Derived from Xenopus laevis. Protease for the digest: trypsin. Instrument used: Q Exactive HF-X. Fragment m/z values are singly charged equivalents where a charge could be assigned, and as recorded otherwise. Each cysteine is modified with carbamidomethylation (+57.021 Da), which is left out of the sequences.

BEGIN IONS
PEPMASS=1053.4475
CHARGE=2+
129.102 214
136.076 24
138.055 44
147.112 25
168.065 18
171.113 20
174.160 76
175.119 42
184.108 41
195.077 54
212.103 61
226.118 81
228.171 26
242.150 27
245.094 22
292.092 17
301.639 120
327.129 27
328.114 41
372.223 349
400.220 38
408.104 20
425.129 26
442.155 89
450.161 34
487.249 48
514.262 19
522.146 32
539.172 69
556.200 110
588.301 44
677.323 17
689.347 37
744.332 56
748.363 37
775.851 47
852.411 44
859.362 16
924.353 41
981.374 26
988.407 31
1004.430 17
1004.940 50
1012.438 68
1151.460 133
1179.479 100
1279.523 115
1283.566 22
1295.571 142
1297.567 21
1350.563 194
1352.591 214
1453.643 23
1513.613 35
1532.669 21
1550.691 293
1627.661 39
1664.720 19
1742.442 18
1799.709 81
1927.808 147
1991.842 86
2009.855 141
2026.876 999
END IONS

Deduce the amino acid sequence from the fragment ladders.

Precursor m/z = 1053.4475, charge = 2+, neutral mass = 2104.880 Da.

The y ions, taken from the C-terminus, build up from water plus a proton (19.018):
y1 147.112: +128.094 = K
y3 372.223: +225.111 = a gap (could be P + Q, in either order)
y4 487.249: +115.026 = D
y5 588.301: +101.052 = T
y6 689.347: +101.046 = T
y7 852.411: +163.064 = Y
y8 1012.438: +160.027 = C(+57.02)
y10 1295.571: +283.133 = a gap (could be P + W, in either order)
y11 1352.591: +57.020 = G
y12 1453.643: +101.052 = T
y13 1550.691: +97.048 = P
y14 1664.720: +114.029 = N
y 1991.842: +327.122 = a gap of unknown composition
Final y -> MH+: 114.05 = N

b series, read from the N-terminus, beginning at a proton (1.007):
b2 212.103: +211.096 = a gap (could be N + P, in either order)
b3 327.129: +115.026 = maybe D
b4 442.155: +115.026 = D
b5 556.200: +114.045 = N

b 212.103 plus y 1991.842 differs from the neutral mass plus two protons by 97.05 = P

Reading, N- to C-terminus: NP[115.026]DNPTG[283.133]CYTTD[225.111]K (unresolved stretches are given as masses).

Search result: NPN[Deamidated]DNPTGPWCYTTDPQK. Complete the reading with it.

Gap 115.026 -> N[Deamidated] (115.027)
Gap 283.133 -> PW (283.132)
Gap 225.111 -> PQ (225.111)
Whole peptide: calculated 2104.880 Da, measured 2104.880.

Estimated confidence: 0.98
Fragment ions:
- 372.223: y3
- 1550.691: y13
- 1352.591: y11
- 129.102: y1-H2O
- 1295.571: y10
- 556.200: b5
- 442.155: b4
- 1991.842: y17
- 539.172: b5-NH3
- 1012.438: y8
- 212.103: b2
- 195.077: b2-NH3
- 487.249: y4
- 775.851: y13^2
- 852.411: y7
- 588.301: y5
- 184.108: a2
- 328.114: internal PN[Deamidated]D
- 689.347: y6
- 327.129: b3
- 425.129: b4-NH3
- 147.112: y1
- 136.076: imm. Y
- 1453.643: y12
- 1532.669: y13-H2O
- 1664.720: y14